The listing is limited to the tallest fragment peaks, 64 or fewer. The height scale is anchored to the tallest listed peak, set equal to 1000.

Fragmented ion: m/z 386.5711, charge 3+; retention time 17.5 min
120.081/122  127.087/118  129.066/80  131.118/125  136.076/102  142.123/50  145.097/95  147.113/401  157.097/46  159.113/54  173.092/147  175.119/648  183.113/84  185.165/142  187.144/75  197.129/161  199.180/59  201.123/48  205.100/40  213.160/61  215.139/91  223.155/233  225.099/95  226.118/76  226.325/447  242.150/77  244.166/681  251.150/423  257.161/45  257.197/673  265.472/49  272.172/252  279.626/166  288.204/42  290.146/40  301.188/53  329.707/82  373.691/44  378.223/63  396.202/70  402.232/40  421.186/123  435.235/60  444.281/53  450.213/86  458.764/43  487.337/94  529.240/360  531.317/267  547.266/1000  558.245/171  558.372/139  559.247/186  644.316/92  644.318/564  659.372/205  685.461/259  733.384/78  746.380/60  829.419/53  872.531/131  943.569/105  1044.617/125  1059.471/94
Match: LTAADKAAIRK
Confidence: strong, 90%
Mods: none | Formula: C50H92N16O15 | Calculated monoisotopic mass: 1156.6928 Da | Precursor mass error: -1.2 ppm | Explained intensity: 12% | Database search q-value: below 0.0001 | Protein match: Phosphatase and actin regulator 1 (Phactr1, P62024) | Protein positions: 545-555 | Organism: Rattus norvegicus | Neutral mass: 1156.691 Da
Assignments:
* 147.11 = y1+
* 187.14 = a2+
* 197.13 = b2-H2O+
* 215.14 = b2+
* 487.34 = y4+
* 558.37 = y5+
* 872.53 = y8+
* 943.57 = y9+
* 1044.62 = y10+

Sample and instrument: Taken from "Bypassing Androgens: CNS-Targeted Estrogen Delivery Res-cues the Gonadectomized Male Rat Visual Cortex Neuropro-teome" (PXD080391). Organism of origin: Rattus norvegicus. The sample: strain: Brown Norway; material: visual cortex. Protease used: trypsin. The mass spectrometer was Orbitrap Exploris 480.